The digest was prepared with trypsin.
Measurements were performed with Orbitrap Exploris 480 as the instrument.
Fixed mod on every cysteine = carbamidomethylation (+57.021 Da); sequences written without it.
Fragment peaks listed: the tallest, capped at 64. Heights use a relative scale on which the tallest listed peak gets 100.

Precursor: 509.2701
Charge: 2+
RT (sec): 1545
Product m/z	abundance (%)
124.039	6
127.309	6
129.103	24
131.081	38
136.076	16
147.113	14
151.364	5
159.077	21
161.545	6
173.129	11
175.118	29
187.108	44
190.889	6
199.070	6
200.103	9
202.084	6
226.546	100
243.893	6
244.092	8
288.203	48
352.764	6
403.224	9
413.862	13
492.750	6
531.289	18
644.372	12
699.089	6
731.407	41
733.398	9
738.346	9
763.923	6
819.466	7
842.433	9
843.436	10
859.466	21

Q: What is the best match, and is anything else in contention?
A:
1) SAQSLQDLR (near certain)

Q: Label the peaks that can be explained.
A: 131.081 [a2+]; 159.077 [b2+]; 175.118 [y1+]; 200.103 [internal AQ]; 244.092 [internal QD]; 288.203 [y2+]; 531.289 [y4+]; 644.372 [y5+]; 731.407 [y6+]; 842.433 [y7-NH3+]; 843.436 [y7-NH3+ M+1]; 859.466 [y7+]